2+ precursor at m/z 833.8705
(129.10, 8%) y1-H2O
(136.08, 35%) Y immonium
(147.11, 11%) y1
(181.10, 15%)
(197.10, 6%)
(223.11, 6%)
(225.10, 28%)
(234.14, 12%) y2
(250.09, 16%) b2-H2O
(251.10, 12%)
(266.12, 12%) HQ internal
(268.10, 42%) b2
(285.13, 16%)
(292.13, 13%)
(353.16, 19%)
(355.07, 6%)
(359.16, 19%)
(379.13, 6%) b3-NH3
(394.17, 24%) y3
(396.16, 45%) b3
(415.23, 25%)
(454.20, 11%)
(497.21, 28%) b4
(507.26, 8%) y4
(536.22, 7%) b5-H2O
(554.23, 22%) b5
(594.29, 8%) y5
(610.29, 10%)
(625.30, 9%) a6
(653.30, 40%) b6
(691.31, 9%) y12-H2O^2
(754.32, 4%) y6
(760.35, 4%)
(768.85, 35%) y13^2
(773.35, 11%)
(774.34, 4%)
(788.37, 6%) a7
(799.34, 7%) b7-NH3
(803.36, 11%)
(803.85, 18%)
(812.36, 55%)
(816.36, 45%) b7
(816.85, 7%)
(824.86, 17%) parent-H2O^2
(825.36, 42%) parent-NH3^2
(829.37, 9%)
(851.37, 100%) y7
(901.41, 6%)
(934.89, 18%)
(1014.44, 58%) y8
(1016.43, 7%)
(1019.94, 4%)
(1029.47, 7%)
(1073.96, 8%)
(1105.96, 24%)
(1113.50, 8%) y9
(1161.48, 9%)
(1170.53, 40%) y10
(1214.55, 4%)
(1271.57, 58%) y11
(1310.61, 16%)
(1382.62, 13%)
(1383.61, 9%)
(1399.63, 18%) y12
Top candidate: (+43.01)-SHQTGVYPC(+57.02)SLC(+57.02)SK
Match confidence: 99%
Close rivals: -
Elemental formula: C68H107N21O24S2; Precursor error: +1.5 ppm; Backbone bonds with an ion: 13 of 13; From protein: Zinc finger protein 646 (ZNF646, O15015); Organism: Homo sapiens

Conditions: The sample is from Homo sapiens. Sample details: strain: U2OS; treatment: untreated; time: 0 h; extract: His10-SUMO-2 conjugate purification (denaturing). The sample was digested using trypsin. The experiment used HCD for fragmentation.